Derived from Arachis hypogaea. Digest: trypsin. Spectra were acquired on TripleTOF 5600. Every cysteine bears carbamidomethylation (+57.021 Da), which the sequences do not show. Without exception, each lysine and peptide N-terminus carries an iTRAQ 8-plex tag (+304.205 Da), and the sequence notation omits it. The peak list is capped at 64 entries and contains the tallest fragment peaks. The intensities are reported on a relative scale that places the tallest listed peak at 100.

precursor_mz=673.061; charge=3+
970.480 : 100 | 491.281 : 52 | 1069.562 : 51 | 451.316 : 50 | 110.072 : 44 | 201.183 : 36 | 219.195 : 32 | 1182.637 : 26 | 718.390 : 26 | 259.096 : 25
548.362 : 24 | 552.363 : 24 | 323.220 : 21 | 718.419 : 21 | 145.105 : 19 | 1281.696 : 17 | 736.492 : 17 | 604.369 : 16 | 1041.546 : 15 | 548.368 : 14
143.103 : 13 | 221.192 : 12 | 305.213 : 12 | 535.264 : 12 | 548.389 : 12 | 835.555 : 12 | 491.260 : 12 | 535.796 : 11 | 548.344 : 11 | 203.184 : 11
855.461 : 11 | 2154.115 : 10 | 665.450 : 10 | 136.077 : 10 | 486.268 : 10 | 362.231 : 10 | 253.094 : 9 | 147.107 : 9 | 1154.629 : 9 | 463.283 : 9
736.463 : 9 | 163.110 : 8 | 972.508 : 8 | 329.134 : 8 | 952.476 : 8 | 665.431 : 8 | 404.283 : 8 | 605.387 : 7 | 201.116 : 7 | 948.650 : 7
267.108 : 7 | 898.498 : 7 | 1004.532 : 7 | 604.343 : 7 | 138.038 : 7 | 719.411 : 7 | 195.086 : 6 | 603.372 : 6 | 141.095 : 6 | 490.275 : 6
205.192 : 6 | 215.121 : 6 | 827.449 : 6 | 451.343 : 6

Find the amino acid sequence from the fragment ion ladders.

With a charge of 3+, the precursor at m/z 673.061 amounts to 2016.161 Da as a neutral molecule.

Starting from water plus a proton (19.018), the y series reads from the C-terminus:
y1 451.316: +432.298 = K(+304.21)
y2 552.363: +101.047 = T
y3 665.450: +113.087 = L/I
y4 736.492: +71.042 = A
y5 835.555: +99.063 = V
y6 948.650: +113.095 = L/I
End of the y ladder to MH+: 1068.52 = a gap, left open

b series, reading in from the N-terminus, initial value a proton (1.007):
b 603.372: +602.365 = a gap, left open
b 718.390: +115.018 = D
b 855.461: +137.071 = H
b 970.480: +115.019 = D
b 1069.562: +99.082 = V
b 1182.637: +113.075 = L/I
b 1281.696: +99.059 = V

So far the sequence reads [602.365 Da]DHDVLVALTK, with masses in place of the unread parts. Mass does not tell L from I, so L stands for either.

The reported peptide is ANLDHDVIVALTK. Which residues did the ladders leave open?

(+304.21)-ANL weighs 602.369, for the gap of 602.365.
Its calculated mass is 2016.183 Da, and the precursor gives 2016.161.

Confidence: secure
Assignments: y1 = 451.316, y2 = 552.363, y3 = 665.450, y4 = 736.492, y5 = 835.555, y6 = 948.650, b3 = 603.372, b4 = 718.390, b5 = 855.461, b6 = 970.480, b7 = 1069.562, b8 = 1182.637, b9 = 1281.696, b6-H2O = 952.476, internal-DH = 253.094, immonium H = 110.072, tag ion = 305.213